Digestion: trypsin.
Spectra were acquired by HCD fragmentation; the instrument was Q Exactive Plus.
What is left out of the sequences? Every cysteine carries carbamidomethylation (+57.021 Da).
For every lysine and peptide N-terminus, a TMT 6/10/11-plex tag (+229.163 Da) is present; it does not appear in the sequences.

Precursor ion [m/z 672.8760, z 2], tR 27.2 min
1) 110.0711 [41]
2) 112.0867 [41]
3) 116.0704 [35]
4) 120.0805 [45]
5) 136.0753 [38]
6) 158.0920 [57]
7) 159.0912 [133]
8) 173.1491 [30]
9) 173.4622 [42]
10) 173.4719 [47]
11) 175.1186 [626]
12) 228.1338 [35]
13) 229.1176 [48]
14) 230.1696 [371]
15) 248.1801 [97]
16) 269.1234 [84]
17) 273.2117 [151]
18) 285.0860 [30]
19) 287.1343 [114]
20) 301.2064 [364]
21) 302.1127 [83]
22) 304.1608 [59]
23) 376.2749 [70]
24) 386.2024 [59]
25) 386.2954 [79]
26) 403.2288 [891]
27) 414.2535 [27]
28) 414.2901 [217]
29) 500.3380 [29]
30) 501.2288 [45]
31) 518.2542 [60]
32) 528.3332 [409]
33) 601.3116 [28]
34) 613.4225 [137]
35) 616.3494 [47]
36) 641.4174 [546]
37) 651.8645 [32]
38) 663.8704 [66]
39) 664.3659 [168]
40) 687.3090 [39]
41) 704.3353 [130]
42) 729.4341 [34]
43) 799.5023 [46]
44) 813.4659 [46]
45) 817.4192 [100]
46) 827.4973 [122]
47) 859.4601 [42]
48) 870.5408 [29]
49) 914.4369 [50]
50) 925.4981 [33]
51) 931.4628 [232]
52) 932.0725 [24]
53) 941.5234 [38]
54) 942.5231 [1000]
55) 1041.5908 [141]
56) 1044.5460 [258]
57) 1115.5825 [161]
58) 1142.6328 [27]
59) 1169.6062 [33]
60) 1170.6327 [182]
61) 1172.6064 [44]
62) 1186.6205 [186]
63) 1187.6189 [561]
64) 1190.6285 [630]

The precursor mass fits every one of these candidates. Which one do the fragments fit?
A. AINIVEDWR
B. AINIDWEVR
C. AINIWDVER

Option C. Matching the b and y ions to the spectrum gives 10 for A, 12 for B and 16 for C.

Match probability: 99%
Assignments: 175.1186 -> y1+ | 304.1608 -> y2+ | 403.2288 -> y3+ | 518.2542 -> y4+ | 704.3353 -> y5+ | 817.4192 -> y6+ | 931.4628 -> y7+ | 1044.5460 -> y8+ | 301.2064 -> b1+ | 414.2901 -> b2+ | 528.3332 -> b3+ | 641.4174 -> b4+ | 827.4973 -> b5+ | 942.5231 -> b6+ | 1041.5908 -> b7+ | 1170.6327 -> b8+ | 158.0920 -> y1-NH3+ | 287.1343 -> y2-NH3+ | 386.2024 -> y3-NH3+ | 501.2288 -> y4-NH3+ | 687.3090 -> y5-NH3+ | 914.4369 -> y7-NH3+ | 925.4981 -> b6-NH3+ | 273.2117 -> a1+ | 386.2954 -> a2+ | 500.3380 -> a3+ | 613.4225 -> a4+ | 799.5023 -> a5+ | 1142.6328 -> a8+ | 663.8704 -> parent-H2O++ | 664.3659 -> parent-NH3++ | 228.1338 -> internal IN | 229.1176 -> internal VE | 302.1127 -> internal WD | 112.0867 -> imm. R-NH3 | 159.0912 -> imm. W | 230.1696 -> tag ion